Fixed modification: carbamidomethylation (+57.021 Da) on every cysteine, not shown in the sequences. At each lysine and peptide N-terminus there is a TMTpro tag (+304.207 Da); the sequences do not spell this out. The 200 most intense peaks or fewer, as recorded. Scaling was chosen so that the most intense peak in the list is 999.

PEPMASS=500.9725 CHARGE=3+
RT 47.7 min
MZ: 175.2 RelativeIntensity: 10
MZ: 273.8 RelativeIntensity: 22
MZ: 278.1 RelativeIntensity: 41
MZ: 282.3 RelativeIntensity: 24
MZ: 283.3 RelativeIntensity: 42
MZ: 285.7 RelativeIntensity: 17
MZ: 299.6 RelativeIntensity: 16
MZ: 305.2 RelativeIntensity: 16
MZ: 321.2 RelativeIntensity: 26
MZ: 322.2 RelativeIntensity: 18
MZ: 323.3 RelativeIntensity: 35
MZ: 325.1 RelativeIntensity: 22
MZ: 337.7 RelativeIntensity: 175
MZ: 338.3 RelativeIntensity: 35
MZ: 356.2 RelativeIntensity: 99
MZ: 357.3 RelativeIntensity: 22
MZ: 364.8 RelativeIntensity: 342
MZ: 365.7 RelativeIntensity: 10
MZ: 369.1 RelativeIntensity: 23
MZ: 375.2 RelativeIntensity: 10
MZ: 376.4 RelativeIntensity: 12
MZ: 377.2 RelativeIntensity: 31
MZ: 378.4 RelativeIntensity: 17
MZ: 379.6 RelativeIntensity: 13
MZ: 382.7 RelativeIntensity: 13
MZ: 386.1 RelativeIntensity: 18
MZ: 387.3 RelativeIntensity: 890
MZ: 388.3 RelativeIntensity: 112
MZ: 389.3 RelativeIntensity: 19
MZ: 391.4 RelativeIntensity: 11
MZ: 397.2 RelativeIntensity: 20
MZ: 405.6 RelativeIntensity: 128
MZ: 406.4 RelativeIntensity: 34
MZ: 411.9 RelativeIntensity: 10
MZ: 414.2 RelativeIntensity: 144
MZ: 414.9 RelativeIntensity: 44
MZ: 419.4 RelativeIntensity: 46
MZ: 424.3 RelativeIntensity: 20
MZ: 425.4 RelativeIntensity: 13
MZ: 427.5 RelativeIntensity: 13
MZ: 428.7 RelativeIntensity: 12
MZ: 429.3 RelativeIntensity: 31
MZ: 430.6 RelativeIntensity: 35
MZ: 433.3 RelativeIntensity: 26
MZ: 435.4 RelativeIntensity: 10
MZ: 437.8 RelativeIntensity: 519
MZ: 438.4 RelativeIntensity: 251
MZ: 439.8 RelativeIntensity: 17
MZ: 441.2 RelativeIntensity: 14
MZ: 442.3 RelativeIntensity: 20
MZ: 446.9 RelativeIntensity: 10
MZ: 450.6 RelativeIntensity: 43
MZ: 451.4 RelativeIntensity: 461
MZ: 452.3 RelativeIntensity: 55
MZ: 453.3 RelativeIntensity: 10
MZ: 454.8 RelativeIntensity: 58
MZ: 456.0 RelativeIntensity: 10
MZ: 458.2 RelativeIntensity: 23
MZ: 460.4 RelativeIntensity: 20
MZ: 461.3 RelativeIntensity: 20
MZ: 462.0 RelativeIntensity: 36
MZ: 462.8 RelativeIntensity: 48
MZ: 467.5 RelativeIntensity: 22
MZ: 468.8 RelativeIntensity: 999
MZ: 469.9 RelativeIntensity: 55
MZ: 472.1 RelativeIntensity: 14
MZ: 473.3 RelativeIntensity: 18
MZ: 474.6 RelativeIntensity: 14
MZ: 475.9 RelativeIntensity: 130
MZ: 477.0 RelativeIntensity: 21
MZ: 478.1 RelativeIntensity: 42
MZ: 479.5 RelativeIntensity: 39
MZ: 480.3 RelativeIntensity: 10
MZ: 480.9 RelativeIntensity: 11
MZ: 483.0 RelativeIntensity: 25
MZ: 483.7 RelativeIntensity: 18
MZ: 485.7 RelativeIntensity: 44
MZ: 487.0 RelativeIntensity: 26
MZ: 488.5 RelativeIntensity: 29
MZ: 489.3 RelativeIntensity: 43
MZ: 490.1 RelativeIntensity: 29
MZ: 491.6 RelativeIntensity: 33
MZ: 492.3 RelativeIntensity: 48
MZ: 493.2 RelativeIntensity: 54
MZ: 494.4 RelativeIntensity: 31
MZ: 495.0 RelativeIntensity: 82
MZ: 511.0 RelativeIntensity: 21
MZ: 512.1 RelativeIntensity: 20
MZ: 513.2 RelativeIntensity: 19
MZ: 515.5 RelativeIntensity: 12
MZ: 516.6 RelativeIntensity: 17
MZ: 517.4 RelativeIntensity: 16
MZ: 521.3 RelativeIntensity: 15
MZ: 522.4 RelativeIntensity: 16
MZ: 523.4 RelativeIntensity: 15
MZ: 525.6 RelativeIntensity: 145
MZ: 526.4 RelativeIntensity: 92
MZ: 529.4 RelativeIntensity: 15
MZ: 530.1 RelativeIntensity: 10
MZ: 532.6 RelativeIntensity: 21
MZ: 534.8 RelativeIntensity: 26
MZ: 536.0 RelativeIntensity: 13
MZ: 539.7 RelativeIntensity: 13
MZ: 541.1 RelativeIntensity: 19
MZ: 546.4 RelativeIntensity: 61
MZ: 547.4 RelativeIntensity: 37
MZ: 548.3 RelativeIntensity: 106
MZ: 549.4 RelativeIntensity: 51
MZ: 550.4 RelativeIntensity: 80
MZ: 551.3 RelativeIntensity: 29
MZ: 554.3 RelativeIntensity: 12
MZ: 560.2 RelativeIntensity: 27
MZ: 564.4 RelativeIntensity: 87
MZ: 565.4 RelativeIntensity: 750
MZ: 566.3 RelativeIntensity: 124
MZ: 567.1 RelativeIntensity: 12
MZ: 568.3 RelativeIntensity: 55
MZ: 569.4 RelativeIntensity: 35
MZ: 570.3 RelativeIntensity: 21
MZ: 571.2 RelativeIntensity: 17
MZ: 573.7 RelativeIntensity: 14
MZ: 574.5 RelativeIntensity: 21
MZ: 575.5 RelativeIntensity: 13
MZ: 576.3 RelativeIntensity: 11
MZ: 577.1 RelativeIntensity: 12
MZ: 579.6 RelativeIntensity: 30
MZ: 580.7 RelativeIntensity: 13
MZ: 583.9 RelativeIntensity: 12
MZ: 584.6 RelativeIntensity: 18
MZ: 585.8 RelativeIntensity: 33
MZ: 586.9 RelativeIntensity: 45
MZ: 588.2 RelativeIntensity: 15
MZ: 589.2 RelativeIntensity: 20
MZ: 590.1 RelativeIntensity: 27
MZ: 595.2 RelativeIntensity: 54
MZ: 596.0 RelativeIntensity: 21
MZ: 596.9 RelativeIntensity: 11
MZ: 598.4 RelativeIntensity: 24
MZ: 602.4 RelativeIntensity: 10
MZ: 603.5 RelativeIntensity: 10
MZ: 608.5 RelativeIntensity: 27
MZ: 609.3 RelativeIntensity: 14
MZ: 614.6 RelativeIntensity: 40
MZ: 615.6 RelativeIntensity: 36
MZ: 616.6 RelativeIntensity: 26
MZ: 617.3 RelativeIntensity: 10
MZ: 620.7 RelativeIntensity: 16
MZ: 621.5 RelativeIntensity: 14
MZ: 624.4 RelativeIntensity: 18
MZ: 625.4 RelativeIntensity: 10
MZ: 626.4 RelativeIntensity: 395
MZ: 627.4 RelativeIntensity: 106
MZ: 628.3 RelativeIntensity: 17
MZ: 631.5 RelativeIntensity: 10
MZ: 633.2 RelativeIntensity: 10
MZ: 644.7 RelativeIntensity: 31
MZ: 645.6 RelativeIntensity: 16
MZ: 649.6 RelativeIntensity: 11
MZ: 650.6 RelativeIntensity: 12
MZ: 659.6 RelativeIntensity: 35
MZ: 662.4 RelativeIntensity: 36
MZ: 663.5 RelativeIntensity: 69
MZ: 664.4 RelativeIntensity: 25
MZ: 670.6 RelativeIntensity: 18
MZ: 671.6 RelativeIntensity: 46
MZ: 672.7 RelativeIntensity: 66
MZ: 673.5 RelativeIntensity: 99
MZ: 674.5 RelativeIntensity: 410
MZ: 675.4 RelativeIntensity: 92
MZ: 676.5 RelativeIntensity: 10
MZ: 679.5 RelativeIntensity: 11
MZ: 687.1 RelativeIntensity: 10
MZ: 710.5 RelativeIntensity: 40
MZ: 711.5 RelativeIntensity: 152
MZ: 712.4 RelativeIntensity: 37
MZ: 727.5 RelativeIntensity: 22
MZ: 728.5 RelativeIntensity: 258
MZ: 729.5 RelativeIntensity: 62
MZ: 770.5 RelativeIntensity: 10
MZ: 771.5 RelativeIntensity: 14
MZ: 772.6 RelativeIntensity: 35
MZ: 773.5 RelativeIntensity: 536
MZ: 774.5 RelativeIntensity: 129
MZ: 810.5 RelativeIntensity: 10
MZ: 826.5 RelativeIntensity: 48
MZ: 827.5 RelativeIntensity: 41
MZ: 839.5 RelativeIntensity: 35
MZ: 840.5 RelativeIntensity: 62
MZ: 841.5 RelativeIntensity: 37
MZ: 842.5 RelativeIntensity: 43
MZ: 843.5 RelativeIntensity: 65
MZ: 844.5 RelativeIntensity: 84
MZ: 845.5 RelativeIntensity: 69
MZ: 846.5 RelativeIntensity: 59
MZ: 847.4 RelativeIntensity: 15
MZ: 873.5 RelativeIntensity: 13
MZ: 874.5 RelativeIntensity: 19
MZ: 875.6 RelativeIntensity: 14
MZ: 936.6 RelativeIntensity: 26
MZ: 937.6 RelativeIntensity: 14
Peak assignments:
451.4 → y1 +K
565.4 → y2 +N
728.5 → y3 +Y
364.8 → y3²⁺
414.2 → y4²⁺ +V
433.3 → b2 +AG
546.4 → b3 +L
674.5 → b4 +Q
337.7 → b4²⁺
773.5 → b5 +V
387.3 → b5²⁺
936.6 → b6 +Y
468.8 → b6²⁺
548.3 → y2-NH3
711.5 → y3-NH3
495.0 → precursor-H2O³⁺
452.3 → y1 13C
549.4 → y2-NH3 13C
566.3 → y2 13C
675.4 → b4 13C
712.4 → y3-NH3 13C
729.5 → y3 13C
774.5 → b5 13C
937.6 → b6 13C
Match: AGLQVYNK 99%
Modifications: only the fixed ones; Chemical formula: C56[13C]14H115N13[15N]4O18; Cleavages seen: 6 of 7; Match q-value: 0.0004

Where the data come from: Source species: Homo sapiens. Sample details: material: retina (macular punch inferior to fovea); mixed in multiplex: post-mortem interval 12 h and 18 h, 7 donors; fraction: high pH fraction 28% acetonitrile. Enzyme used for proteolysis: trypsin. For these measurements the instrument was Orbitrap Eclipse and fragmentation was done by CID. Expect fragment mass errors of up to 0.5 m/z.